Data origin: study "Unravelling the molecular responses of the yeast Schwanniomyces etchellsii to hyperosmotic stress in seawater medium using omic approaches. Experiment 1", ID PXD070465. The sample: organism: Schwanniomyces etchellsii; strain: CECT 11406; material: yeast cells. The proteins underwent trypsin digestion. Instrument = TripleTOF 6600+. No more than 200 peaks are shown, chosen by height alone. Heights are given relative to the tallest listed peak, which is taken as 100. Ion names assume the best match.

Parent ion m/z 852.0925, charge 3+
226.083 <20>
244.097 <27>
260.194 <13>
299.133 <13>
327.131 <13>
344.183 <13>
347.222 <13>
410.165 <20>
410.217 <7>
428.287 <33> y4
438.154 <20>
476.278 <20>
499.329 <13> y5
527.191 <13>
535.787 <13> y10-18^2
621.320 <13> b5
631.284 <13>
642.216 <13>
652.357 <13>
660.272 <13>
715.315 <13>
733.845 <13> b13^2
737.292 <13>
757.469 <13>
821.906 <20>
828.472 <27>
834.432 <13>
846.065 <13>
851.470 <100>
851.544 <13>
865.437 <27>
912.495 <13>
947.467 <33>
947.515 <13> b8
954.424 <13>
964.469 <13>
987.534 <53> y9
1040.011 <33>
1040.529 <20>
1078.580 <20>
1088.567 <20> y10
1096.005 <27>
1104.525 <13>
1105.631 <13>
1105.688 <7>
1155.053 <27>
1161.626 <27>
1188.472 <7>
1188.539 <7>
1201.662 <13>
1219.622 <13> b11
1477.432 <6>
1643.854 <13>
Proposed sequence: YTKDINIVSNASC[Carbamidomethyl]TTNC[Carbamidomethyl]LAPLAK
Posterior probability: 90%
Molecular formula: C108H180N30O37S2; Explained intensity: 19%; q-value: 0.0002; Observed mass: 2553.256 Da; Residues the ladder does not order: Y1-I5, N6-V8, S9-A11, S12-C13, T15-L18, P20-K23